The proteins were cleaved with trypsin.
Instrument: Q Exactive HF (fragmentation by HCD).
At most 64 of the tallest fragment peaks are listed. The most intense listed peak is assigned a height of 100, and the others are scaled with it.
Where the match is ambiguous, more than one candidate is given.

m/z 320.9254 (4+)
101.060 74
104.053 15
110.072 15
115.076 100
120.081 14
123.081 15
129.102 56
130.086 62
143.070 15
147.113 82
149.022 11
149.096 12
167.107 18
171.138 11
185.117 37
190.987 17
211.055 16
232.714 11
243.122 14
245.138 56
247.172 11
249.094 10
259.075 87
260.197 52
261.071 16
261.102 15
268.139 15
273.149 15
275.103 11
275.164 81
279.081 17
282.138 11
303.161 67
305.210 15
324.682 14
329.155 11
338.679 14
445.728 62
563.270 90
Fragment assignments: y1 +K 147.113, y2 +I 260.197, b3 +DGR 329.155, b5 +PH 563.270, b5++ 282.138, b6++ +I 338.679, b8++ +VD 445.728, y1-H2O 129.102, y1-NH3 130.086, imm M 104.053, imm H 110.072
Candidates:
1. DGRPHIVDMIK | confident
Formula: C55H93N17O16S | Bond coverage: 6 of 10